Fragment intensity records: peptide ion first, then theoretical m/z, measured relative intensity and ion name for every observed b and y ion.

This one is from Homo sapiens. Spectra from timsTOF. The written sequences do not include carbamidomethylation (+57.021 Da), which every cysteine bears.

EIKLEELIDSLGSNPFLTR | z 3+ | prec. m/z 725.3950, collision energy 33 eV
317.190 39 "y5 2+"
428.245 54 "b7 2+"
484.787 39 "b8 2+"
502.780 48 "y9 2+"
536.319 26 "y4"
542.300 79 "b9 2+"
585.816 48 "b10 2+"
613.356 21 "b5"
633.372 100 "y5"
642.358 49 "b11 2+"
660.351 56 "y12 2+"
670.869 59 "b12 2+"
716.893 53 "y13 2+"
742.398 43 "b6"
747.415 40 "y6"
771.406 64 "b14 2+"
834.447 27 "y7"
855.482 45 "b7"
891.468 58 "y8"
893.467 45 "b16 2+"
1004.552 25 "y9"
1083.593 42 "b9"
1091.584 21 "y10"
1170.625 27 "b10"
1206.611 31 "y11"
1283.709 57 "b11"

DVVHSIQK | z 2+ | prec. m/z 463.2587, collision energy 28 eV
215.103 60 "b2"
275.171 42 "y2"
314.171 18 "b3"
388.255 43 "y3"
451.230 38 "b4"
475.287 93 "y4"
538.262 44 "b5"
612.346 100 "y5"
651.346 38 "b6"
711.415 36 "y6"
779.405 42 "b7"
810.483 34 "y7"

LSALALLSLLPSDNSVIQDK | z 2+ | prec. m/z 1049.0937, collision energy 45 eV
385.245 62 "b4"
390.198 66 "y3"
456.282 51 "b5"
569.366 90 "b6"
682.450 22 "b7"
689.383 47 "y6"
769.482 31 "b8"
803.426 88 "y7"
882.566 35 "b9"
918.453 48 "y8"
995.650 100 "b10"
1005.485 37 "y9"
1102.537 90 "y10"
1215.622 53 "y11"
1415.738 24 "y13"
1528.822 26 "y14"

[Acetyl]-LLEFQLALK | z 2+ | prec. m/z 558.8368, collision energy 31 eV
260.197 63 "y2"
269.186 26 "b2"
331.234 23 "y3"
398.229 22 "b3"
444.318 34 "y4"
545.297 38 "b4"
572.377 44 "y5"
673.356 27 "b5"
719.445 66 "y6"
786.440 15 "b6"
848.488 100 "y7"
961.572 63 "y8"

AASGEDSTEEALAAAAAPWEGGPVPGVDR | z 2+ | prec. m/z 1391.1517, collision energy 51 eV
446.236 100 "y4"
853.453 48 "y9"
982.495 97 "y10"
1265.627 72 "y12"
1336.664 59 "y13"
1549.776 58 "y16"

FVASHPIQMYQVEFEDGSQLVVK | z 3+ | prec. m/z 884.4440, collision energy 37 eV
246.181 83 "y2"
345.250 39 "y3"
405.213 52 "b4"
506.258 52 "b9 2+"
586.392 30 "y5"
587.789 63 "b10 2+"
625.817 34 "y11 2+"
639.325 20 "b6"
651.819 100 "b11 2+"
673.424 30 "y6"
675.351 66 "y12 2+"
701.353 41 "b12 2+"
730.446 39 "y7"
752.409 35 "b7"
765.874 37 "b13 2+"
839.408 40 "b14 2+"
845.473 40 "y8"
880.468 55 "b8"
903.930 84 "b15 2+"
961.443 20 "b16 2+"
974.515 61 "y9"
1011.508 34 "b9"
1121.584 43 "y10"
1174.571 40 "b10"
1203.575 34 "b21 2+"
1250.626 19 "y11"
1252.628 30 "y22 2+"
1253.110 23 "b22 2+"
1302.630 17 "b11"
1349.695 25 "y12"
1401.698 15 "b12"
1477.753 29 "y13"
1640.817 34 "y14"

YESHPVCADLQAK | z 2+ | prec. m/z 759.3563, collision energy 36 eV
346.208 33 "y3"
380.145 33 "b3"
459.293 54 "y4"
517.204 69 "b4"
645.357 47 "y6"
713.325 65 "b6"
805.387 30 "y7"
873.356 39 "b7"
904.456 56 "y8"
944.393 69 "b8"
1001.508 100 "y9"
1059.420 31 "b9"
1138.567 20 "y10"
1172.504 41 "b10"
1300.563 32 "b11"
1371.600 31 "b12"

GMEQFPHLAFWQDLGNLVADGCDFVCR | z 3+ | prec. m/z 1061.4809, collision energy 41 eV
335.150 46 "y2"
550.218 27 "y9 2+"
581.286 57 "y4"
593.239 44 "b5"
696.313 43 "y5"
713.316 48 "y12 2+"
794.356 46 "b13 2+"
913.365 14 "y7"
936.430 51 "b16 2+"
940.435 32 "b8"
992.972 25 "b17 2+"
1012.951 55 "y17 2+"
1028.392 58 "y8"
1042.507 54 "b18 2+"
1078.025 51 "b19 2+"
1099.430 56 "y9"
1135.539 100 "b20 2+"
1158.540 38 "b10"
1164.049 42 "b21 2+"
1198.498 27 "y10"

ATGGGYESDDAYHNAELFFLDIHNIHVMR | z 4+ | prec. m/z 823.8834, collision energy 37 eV
306.159 72 "y2"
344.156 52 "b5"
405.228 81 "y3"
510.282 50 "y8 2+"
542.287 61 "y4"
655.371 34 "y5"
769.414 48 "y6"
906.473 38 "y7"
1019.557 67 "y8"
1023.429 100 "b19 2+"
1024.385 62 "b11"
1134.584 29 "y9"
1137.485 57 "b21 2+"
1170.589 61 "y19 2+"
1329.132 96 "y22 2+"

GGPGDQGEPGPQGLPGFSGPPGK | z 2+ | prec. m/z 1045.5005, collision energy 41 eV
398.240 39 "y4"
455.261 51 "y5"
512.210 100 "b6"
542.293 23 "y6"
569.231 54 "b7"
698.274 32 "b8"
843.436 30 "y9"
852.348 32 "b10"
1077.460 51 "b12"
1134.481 14 "b13"
1247.565 25 "b14"
1392.727 24 "y15"
1521.770 24 "y16"

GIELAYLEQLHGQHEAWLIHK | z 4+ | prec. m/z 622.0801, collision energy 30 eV
284.172 30 "y2"
300.155 33 "b3"
397.256 50 "y3"
484.277 79 "b5"
510.340 49 "y4"
517.283 32 "y8 2+"
609.823 63 "y10 2+"
647.340 40 "b6"
678.352 59 "y11 2+"
696.419 19 "y5"
734.894 52 "y12 2+"
767.456 58 "y6"
798.923 30 "y13 2+"
863.445 69 "y14 2+"
919.987 100 "y15 2+"
1001.518 64 "y16 2+"
1033.558 22 "y8"
1037.037 14 "y17 2+"

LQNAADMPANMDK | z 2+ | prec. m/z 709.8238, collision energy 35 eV
242.150 32 "b2"
262.140 48 "y2"
356.193 41 "b3"
393.180 31 "y3"
427.230 75 "b4"
498.267 69 "b5"
507.223 31 "y4"
578.260 14 "y5"
613.294 48 "b6"
675.313 100 "y6"
806.354 16 "y7"
921.380 24 "y8"
992.418 40 "y9"
1026.467 26 "b10"
1063.455 32 "y10"
1177.498 29 "y11"

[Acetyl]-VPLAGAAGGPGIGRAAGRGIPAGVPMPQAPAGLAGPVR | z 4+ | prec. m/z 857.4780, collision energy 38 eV
371.240 13 "y3"
419.251 94 "y9 2+"
428.262 23 "y4"
454.769 47 "y10 2+"
499.299 21 "y5"
518.799 28 "y11 2+"
567.325 100 "y12 2+"
612.383 18 "y6"
632.845 31 "y13 2+"
669.404 35 "y7"
681.372 15 "y14 2+"
740.441 28 "y8"
833.452 40 "b10"
837.494 43 "y9"
908.531 23 "y10"
984.050 16 "b23 2+"
1003.557 9 "b12"
1033.584 43 "b24 2+"
1035.075 18 "y22 2+"
1036.590 15 "y11"
1106.113 13 "y24 2+"
1133.643 27 "y12"
1147.631 16 "b26 2+"
1260.187 10 "b28 2+"
1264.683 19 "y13"
1295.705 23 "b29 2+"
1297.727 16 "y28 2+"
1361.736 8 "y14"